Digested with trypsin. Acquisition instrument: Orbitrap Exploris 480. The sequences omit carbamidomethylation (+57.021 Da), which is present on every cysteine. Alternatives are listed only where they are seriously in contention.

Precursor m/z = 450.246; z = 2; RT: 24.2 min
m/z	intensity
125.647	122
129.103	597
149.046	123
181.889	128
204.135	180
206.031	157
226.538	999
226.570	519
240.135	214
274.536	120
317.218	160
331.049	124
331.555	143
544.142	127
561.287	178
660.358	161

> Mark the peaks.
y2 = 204.135, y3 = 317.218, y5 = 561.287, y6 = 660.358, b2 = 240.135, y1-18 = 129.103

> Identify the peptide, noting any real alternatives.
[-17.0265]-QKVDELGK
Certainty: high, 99%